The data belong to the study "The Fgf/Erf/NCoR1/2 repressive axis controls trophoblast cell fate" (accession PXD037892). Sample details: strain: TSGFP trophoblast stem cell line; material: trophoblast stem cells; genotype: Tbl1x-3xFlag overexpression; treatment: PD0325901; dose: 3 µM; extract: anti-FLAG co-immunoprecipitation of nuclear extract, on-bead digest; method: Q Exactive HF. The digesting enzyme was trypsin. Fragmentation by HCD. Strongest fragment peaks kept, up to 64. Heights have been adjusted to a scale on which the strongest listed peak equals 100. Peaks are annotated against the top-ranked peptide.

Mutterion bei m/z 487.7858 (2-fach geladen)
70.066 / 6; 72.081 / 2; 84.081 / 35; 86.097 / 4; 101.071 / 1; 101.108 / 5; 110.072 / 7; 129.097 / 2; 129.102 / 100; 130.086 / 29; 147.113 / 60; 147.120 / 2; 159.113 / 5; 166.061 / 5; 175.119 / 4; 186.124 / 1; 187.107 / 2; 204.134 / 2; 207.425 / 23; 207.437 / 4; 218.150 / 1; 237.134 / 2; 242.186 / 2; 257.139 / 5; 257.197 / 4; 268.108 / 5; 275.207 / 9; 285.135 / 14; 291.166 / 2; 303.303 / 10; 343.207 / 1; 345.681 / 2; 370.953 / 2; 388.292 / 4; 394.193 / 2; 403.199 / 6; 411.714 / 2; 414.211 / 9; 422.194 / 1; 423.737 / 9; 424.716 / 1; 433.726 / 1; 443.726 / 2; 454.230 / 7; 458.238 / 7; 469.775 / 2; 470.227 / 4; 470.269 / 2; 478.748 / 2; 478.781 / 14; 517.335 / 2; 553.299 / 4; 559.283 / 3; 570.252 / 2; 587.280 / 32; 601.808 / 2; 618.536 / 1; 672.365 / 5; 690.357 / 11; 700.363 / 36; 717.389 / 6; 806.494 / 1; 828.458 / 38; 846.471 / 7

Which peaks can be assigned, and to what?
- imm V, 72.081
- imm K-NH3, 84.081
- imm L/I, 86.097
- imm K, 101.108
- y_1-H2O, 129.102
- y_1-NH3, 130.086
- y_1, 147.113
- a_2, 159.113
- b_2, 187.107
- int. IK, 242.186
- y_2-H2O, 257.197
- y_2, 275.207
- b_5-H2O^2+, 285.135
- b_3, 343.207
- y_3, 388.292
- b_4, 458.238
- p-H2O^2+, 478.781
- y_4, 517.335
- a_5, 559.283
- b_5-NH3, 570.252
- b_5, 587.280
- a_6, 672.365
- b_6, 700.363
- b_7, 828.458

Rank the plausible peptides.
SVRDEIKK
Probability correct: 99%

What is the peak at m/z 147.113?
The ion observed at m/z 147.113 is y_1. It represents the last residue (K), charge 1+.

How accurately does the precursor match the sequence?
The calculated m/z is 487.7851, so the error is +1.4 ppm.

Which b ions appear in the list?
b2, b3, b4, b5, b6 and b7.

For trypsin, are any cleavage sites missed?
Missed after R3 and K7; count 2.